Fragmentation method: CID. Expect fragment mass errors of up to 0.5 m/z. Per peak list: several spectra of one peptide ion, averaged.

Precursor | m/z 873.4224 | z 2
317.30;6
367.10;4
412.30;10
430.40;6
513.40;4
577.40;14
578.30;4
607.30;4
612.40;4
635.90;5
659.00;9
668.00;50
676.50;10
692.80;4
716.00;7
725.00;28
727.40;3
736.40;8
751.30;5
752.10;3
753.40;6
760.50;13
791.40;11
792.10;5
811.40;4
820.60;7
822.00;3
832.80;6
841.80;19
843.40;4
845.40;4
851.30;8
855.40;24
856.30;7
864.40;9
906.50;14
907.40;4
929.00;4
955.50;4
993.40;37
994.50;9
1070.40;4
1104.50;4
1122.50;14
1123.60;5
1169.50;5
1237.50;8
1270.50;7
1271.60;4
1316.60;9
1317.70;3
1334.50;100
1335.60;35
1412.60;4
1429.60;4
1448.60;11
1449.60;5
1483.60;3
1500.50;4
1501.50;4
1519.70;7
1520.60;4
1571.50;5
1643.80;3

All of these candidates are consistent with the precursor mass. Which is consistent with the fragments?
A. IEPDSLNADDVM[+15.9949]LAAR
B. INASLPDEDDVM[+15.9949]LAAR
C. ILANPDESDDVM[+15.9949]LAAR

The answer is ILANPDESDDVM[+15.9949]LAAR, option C. Match counts for b and y ions: 14 for A, 13 for B and 24 for C.

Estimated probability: 0.99
Peaks accounted for:
- 317.30: y3 +AAR
- 430.40: y4 +L
- 577.40: y5 +M[+15.9949]
- 676.50: y6 +V
- 791.40: y7 +D
- 906.50: y8 +D
- 993.40: y9 +S
- 1122.50: y10 +E
- 1237.50: y11 +D
- 1334.50: y12 +P
- 668.00: y12++
- 1448.60: y13 +N
- 725.00: y13++
- 1519.70: y14 +A
- 760.50: y14++
- 412.30: b4
- 753.40: b7 +PDE
- 955.50: b9 +SD
- 1070.40: b10 +D
- 1169.50: b11 +V
- 1316.60: b12 +M[+15.9949]
- 1429.60: b13 +L
- 1500.50: b14 +A
- 1104.50: y10-H2O
- 659.00: y12-H2O++
- 607.30: b6-NH3
- 736.40: b7-NH3
- 1412.60: b13-NH3
- 1483.60: b14-NH3
- 864.40: precursor-H2O++
- 578.30: y5 iso1
- 907.40: y8 iso1
- 994.50: y9 iso1
- 1123.60: y10 iso1
- 1335.60: y12 iso1
- 1449.60: y13 iso1
- 1501.50: b14 iso1
- 1520.60: y14 iso1